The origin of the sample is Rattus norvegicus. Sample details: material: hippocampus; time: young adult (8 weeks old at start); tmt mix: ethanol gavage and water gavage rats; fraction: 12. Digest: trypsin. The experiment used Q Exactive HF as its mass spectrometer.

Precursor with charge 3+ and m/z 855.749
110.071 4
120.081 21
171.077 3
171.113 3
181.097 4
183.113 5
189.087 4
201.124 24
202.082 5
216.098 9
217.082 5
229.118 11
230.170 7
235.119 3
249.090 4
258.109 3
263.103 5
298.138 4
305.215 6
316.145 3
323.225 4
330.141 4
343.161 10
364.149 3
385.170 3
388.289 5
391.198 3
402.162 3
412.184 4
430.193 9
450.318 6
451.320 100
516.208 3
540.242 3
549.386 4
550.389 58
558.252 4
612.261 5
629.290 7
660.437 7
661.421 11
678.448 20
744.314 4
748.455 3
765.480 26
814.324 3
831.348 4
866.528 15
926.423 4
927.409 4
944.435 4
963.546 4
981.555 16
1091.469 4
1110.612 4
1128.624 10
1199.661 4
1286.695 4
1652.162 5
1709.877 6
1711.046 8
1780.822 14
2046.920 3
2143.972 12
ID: DLNSQADSLM(+15.99)TSSAFDTSQVK(+304.21) [near certain]
Molecular formula: C100[13C]7H174N26[15N]2O42S
Calculated mass: 2564.2237 Da
Backbone bonds with an ion: 18 of 20
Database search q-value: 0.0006
Order taken from the database: D1-L2, T11-S12
Ion assignments: 451.32 -> y1 | 550.39 -> y2 | 765.48 -> y4 | 201.12 -> a2 | 120.08 -> imm F | 678.45 -> y3 | 981.56 -> y6 | 866.53 -> y5 | 661.42 -> y3-NH3 | 229.12 -> b2 | 343.16 -> b3 | 1128.62 -> y7 | 216.10 -> internal-SQ | 430.19 -> b4 | 660.44 -> y3-H2O | 629.29 -> b6 | 305.22 -> tag ion | 263.10 -> internal-FD | 202.08 -> internal-NS | 217.08 -> internal-DT | 612.26 -> b6-NH3 | 412.18 -> b4-H2O | 831.35 -> b8 | 926.42 -> b9-H2O | 558.25 -> b5 | 944.44 -> b9 | 1091.47 -> b10 | 189.09 -> internal-TS | 744.31 -> b7 | 1110.61 -> y7-H2O | 249.09 -> internal-M(+15.99)T | 1286.70 -> y9 | 963.55 -> y6-H2O | 1199.66 -> y8 | 330.14 -> internal-NSQ | 927.41 -> b9-NH3 | 402.16 -> internal-SQAD | 171.08 -> internal-TS-H2O | 814.32 -> b8-NH3 | 364.15 -> internal-FDT | 540.24 -> b5-H2O | 748.46 -> y4-NH3